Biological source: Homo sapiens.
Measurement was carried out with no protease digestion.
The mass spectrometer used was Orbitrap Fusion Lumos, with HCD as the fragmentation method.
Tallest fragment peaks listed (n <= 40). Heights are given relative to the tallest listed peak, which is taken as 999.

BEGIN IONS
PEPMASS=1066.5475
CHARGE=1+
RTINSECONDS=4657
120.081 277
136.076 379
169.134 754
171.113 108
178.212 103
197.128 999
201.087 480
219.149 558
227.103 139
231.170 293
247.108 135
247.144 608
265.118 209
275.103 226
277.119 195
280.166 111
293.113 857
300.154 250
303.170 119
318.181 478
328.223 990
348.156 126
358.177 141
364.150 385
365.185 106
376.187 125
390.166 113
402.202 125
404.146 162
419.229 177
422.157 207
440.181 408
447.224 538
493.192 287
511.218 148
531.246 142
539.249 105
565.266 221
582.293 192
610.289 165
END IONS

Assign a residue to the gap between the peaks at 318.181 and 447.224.
The gap comes to 129.043. The residue that fits is glutamate (E), residue mass 129.043.

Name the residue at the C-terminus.
Leucine or isoleucine [L/I].

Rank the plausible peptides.
1. FVAEYEPVL: 99%

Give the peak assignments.
imm F 120.08; imm Y 136.08; a2 219.15; y2 231.17; b2 247.14; internal VAE 300.15; b3 318.18; y3 328.22; internal AEY 364.15; internal YEP 390.17; internal EYE-H2O 404.15; a4 419.23; internal EYE 422.16; b4 447.22; internal AEYE 493.19; a5 582.29; b5 610.29

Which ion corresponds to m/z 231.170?
Assignment for m/z 231.170: y2, i.e. the last 2 residues (VL), charge 1+.